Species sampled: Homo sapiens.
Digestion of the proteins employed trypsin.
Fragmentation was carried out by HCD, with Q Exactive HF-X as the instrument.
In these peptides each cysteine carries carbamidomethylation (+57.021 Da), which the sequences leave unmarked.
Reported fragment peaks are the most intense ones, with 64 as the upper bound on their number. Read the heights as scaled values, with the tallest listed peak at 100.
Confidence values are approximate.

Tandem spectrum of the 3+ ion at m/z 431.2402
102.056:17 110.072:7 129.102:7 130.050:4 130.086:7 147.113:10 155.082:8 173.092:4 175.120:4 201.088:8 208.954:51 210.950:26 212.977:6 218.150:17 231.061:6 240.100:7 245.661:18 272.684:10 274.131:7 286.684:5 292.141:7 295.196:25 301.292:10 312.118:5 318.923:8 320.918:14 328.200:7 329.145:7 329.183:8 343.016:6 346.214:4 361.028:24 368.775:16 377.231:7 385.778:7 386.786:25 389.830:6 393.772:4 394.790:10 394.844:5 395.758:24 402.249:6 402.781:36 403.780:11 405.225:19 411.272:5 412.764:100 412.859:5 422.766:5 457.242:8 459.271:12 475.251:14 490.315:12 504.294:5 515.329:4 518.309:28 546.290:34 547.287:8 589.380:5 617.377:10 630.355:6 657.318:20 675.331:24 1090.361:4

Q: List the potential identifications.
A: GPHLLVEAEQAK (near certain)

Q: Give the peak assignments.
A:
102.056,Imm-E
110.072,Imm-H
129.102,y1-H2O
130.086,y1-NH3
147.113,y1
155.082,b2
218.150,y2
274.131,b3-H2O
292.141,b3
328.200,y3-H2O
329.145,int AEQ
329.183,y3-NH3
377.231,a4
405.225,b4
457.242,y4-H2O
475.251,y4
490.315,a5
518.309,b5
546.290,y5
589.380,a6
617.377,b6
657.318,y6-H2O
675.331,y6

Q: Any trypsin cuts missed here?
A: No.